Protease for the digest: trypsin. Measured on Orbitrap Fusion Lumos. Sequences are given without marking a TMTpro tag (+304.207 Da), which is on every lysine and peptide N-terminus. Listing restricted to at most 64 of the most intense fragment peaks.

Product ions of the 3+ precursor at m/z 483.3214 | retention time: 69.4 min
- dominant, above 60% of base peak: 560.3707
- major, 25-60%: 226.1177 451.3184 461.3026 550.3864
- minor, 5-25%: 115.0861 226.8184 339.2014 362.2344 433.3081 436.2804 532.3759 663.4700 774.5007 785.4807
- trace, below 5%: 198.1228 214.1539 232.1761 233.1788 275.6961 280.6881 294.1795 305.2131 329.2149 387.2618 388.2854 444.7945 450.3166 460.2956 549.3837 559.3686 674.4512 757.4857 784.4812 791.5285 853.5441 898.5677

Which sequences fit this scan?
GVVPQLVK (prob. 0.99)

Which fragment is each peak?
451.3184: y1
550.3864: y2
275.6961: y2^2
663.4700: y3
791.5285: y4
444.7945: y5^2
362.2344: b1
461.3026: b2
560.3707: b3
785.4807: b5
898.5677: b6
774.5007: y4-17
436.2804: y5-17^2
433.3081: a2
532.3759: a3
757.4857: a5
198.1228: internal-PQ-28
226.1177: internal-PQ
339.2014: internal-PQL
305.2131: intact tag